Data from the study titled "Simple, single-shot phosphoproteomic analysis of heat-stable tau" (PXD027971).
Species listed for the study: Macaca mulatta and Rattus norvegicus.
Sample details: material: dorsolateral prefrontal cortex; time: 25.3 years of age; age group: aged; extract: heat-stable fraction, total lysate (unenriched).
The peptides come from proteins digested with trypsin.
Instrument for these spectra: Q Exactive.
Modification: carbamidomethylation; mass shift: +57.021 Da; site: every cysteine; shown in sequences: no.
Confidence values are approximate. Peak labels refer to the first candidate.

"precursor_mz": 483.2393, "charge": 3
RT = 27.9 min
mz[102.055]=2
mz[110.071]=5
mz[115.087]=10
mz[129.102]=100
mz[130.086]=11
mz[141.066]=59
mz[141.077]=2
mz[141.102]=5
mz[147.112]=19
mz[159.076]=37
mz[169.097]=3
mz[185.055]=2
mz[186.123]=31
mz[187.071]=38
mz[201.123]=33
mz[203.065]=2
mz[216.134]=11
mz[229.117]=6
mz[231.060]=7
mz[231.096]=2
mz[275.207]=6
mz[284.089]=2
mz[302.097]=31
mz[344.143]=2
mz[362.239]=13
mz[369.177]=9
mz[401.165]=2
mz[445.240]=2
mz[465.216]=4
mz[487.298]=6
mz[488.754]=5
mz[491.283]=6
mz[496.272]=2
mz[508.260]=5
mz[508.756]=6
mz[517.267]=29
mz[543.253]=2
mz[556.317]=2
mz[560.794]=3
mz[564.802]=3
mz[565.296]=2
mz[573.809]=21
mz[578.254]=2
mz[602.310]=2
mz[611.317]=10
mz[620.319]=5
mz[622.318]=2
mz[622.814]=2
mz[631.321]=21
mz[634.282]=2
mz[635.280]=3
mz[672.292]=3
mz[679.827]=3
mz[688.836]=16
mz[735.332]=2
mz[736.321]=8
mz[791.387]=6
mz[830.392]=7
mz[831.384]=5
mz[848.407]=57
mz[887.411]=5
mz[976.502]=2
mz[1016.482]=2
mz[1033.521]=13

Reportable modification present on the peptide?
No.

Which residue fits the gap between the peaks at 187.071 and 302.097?
The distance between the peaks is 115.026, which fits the residue mass of aspartate (D), 115.027.

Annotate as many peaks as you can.
| m/z | ion |
|---|---|
| 147.112 | y1 +K |
| 275.207 | y2 +K |
| 362.239 | y3 +S |
| 491.283 | y4 +E |
| 620.319 | y5 +E |
| 791.387 | y7 +GN |
| 848.407 | y8 +G |
| 976.502 | y9 +K |
| 488.754 | y9²⁺ |
| 1033.521 | y10 +G |
| 517.267 | y10²⁺ |
| 573.809 | y11²⁺ +L |
| 631.321 | y12²⁺ +D |
| 688.836 | y13²⁺ +D |
| 187.071 | b2 +AD |
| 302.097 | b3 +D |
| 129.102 | y1-H2O |
| 130.086 | y1-NH3 |
| 602.310 | y5-H2O |
| 830.392 | y8-H2O |
| 831.384 | y8-NH3 |
| 508.260 | y10-H2O²⁺ |
| 508.756 | y10-NH3²⁺ |
| 564.802 | y11-H2O²⁺ |
| 565.296 | y11-NH3²⁺ |
| 622.318 | y12-H2O²⁺ |
| 622.814 | y12-NH3²⁺ |
| 679.827 | y13-H2O²⁺ |
| 284.089 | b3-H2O |
| 159.076 | a2 |
| 186.123 | internal GK |
| 201.123 | internal DL-CO |
| 203.065 | internal DD-CO |
| 216.134 | internal SK |
| 229.117 | internal DL |
| 231.060 | internal DD |
| 344.143 | internal DDL |
| 401.165 | internal DDLG |
| 102.055 | immonium E |

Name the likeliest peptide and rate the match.
ADDLGKGGNEESKK
Posterior probability: 0.99

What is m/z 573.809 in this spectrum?
Identity of m/z 573.809: y11²⁺ - the last 11 residues (LGKGGNEESKK), charge 2+.

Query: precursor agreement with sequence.
Compared with the calculated m/z (483.2390), the error amounts to +0.7 ppm.

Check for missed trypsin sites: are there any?
Uncut after K6 and K13; total 2.

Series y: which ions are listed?
y1, y2, y3, y4, y5, y7, y8, y9, y10, y11, y12 and y13.